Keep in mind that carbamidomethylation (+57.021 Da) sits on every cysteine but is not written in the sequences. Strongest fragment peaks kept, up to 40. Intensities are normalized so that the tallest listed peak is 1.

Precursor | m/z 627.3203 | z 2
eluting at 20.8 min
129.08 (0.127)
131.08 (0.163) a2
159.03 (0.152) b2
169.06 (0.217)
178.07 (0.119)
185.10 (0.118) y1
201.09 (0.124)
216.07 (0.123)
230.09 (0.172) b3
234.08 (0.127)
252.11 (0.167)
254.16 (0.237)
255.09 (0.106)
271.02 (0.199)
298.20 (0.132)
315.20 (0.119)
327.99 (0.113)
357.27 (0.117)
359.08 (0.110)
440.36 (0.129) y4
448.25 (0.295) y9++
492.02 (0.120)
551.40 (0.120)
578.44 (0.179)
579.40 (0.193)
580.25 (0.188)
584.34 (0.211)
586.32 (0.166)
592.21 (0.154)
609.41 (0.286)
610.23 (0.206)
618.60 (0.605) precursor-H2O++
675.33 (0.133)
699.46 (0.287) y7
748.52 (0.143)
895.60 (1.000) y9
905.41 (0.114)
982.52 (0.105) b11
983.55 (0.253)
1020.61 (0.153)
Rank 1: SAAEPVASTPASR[Label:13C(6)15N(4)]
Confidence: firm
PTMs: a heavy SILAC label on R13; Formula: C45[13C]6H86N12[15N]4O20; Error: -2.1 ppm; Matched intensity: 39%; Bond coverage: 7 of 12; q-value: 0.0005; Protein: Casein kinase I isoform epsilon (CSNK1E, P49674); Organism: Homo sapiens; Neutral mass: 1252.626 Da

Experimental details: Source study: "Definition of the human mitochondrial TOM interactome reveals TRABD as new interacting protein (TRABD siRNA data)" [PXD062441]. The sample comes from Homo sapiens. The sample: strain: HEK293 Flp-In T-REx; material: whole cell lysate; medium: SILAC DMEM high glucose with 10% dialyzed FBS; time: 72 h after siRNA transfection; silac mix: TRABD siRNA versus non-targeting siRNA. Digestion enzyme: trypsin. Measured on Orbitrap Ascend (HCD). Fragment tolerance: 0.5 m/z.